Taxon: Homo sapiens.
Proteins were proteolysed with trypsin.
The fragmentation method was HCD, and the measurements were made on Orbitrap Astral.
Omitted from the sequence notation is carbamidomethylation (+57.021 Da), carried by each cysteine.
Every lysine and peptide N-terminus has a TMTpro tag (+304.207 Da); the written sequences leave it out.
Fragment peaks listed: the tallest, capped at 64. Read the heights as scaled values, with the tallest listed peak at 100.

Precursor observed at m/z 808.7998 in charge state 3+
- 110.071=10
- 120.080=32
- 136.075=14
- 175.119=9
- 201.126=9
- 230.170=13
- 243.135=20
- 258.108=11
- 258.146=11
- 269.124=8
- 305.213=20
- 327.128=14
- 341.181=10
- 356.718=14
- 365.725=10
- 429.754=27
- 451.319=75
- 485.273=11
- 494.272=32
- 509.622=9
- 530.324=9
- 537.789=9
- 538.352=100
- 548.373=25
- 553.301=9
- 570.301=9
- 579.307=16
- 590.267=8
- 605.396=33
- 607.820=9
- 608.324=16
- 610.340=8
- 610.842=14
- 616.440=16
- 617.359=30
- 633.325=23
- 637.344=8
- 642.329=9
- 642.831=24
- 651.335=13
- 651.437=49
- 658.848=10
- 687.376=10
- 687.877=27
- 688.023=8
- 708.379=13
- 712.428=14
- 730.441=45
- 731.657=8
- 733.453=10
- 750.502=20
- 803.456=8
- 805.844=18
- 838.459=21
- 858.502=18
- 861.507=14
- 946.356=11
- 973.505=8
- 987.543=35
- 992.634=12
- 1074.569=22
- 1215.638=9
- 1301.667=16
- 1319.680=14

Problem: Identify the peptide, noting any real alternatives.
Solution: PQSIQESTGSIIEVLSK 99%

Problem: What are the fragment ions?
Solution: 451.319 is y1; 538.352 is y2; 651.437 is y3; 750.502 is y4; 992.634 is y6; 530.324 is b2; 617.359 is b3; 730.441 is b4; 858.502 is b5; 987.543 is b6; 1074.569 is b7; 1319.680 is b10; 712.428 is b4-H2O; 1301.667 is b10-H2O; 258.146 is int. GSI; 305.213 is intact tag

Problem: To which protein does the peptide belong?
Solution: Peroxisomal multifunctional enzyme type 2 (HSD17B4, P51659), residues 285 to 301.

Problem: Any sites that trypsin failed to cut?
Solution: No.